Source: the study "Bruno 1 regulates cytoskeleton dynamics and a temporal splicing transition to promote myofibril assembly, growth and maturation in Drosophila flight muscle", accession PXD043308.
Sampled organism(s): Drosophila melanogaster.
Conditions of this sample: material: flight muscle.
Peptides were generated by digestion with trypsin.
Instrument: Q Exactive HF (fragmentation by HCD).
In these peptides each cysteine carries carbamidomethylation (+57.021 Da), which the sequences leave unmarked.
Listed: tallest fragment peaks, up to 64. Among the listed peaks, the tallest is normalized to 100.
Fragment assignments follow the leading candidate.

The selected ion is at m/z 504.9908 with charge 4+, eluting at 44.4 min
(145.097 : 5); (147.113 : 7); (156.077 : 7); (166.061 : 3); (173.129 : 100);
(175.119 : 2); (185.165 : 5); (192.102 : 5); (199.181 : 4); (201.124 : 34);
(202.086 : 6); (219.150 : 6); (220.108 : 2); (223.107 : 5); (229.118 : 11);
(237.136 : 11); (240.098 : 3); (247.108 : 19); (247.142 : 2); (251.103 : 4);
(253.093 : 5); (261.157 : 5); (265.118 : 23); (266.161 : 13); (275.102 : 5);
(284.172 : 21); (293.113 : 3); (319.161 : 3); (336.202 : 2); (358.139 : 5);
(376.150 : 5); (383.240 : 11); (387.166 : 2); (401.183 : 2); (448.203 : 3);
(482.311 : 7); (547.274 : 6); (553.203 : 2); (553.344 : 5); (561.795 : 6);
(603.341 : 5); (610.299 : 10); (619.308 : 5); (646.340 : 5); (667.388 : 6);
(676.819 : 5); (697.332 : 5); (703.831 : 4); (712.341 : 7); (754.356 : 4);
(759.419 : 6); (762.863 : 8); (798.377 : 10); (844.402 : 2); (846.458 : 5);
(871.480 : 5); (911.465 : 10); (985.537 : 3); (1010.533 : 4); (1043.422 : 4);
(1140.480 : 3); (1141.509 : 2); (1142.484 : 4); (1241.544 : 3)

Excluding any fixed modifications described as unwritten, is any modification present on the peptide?
None.

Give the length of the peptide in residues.
Length: 18 residues.

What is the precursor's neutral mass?
The m/z less the proton mass (1.00728), all multiplied by 4, is 2015.934 Da.

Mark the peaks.
y1 at 147.113, a2 at 173.129, b2 at 201.124, internal VE at 229.118, internal VH at 237.136, internal YT-H2O at 247.108, internal DH at 253.093, internal YT at 265.118, y2-H2O at 266.161, internal EY-H2O at 275.102, y2 at 284.172, internal EY at 293.113, internal VVH at 336.202, y3 at 383.240, y4 at 482.311, y5 at 553.344, y10++ at 561.795, y11-H2O++ at 610.299, y11++ at 619.308, y6 at 667.388, y12++ at 676.819, y13-NH3++ at 703.831, y13++ at 712.341, y14-NH3++ at 754.356, y14++ at 762.863, y15++ at 844.402, y8 at 871.480

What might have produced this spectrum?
{"TVEYTADDHNGFNAVVHK": 0.99}

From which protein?
Cuticular protein 62Bc, isoform A (Cpr62Bc, Q9W077), residues 95 to 112.

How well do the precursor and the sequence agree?
Referenced to the computed m/z of 504.9907, the error is +0.2 ppm.

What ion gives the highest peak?
The ion a2 accounts for m/z 173.129: the first 2 residues (TV), charge 1+, minus CO.

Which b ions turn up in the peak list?
b2.